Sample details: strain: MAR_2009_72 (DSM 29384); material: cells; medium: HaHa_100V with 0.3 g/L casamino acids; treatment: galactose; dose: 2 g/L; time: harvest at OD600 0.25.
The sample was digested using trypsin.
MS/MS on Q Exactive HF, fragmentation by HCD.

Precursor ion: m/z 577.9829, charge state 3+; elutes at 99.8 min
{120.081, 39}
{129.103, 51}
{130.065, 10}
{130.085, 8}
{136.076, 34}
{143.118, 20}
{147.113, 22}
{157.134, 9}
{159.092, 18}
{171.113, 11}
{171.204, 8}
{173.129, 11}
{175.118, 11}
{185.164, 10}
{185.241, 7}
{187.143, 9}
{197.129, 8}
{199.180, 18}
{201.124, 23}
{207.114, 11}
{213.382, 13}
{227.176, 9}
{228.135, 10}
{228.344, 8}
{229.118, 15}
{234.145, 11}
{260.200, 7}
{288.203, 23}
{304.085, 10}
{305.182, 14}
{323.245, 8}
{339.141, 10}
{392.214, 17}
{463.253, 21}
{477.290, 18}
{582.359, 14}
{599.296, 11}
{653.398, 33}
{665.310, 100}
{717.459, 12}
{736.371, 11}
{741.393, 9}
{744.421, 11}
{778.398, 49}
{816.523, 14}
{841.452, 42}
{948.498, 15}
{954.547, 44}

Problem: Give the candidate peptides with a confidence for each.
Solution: KPVSGIAMGLISDASTGK
Confidence: 99%
Lower-ranked matches: none close

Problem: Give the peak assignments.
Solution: {"y1": 147.113, "y3": 305.182, "y4": 392.214, "y5": 463.253, "y7": 665.310, "y8": 778.398, "y10": 948.498, "b6": 582.359, "b7": 653.398, "b9": 841.452, "b10": 954.547, "y1-H2O": 129.103, "y1-NH3": 130.085, "int(GI-CO)": 143.118, "int(GI)": 171.113, "int(IS-CO)": 173.129, "int(PV)": 197.129, "int(LI-CO)": 199.180, "int(IS)": 201.124, "int(LI)": 227.176}

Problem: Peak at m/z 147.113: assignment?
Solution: At m/z 147.113 the ion is y1, which denotes the last residue (K), charge 1+.

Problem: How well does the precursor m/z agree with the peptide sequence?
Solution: Theoretical m/z 577.9818; mass error +1.8 ppm.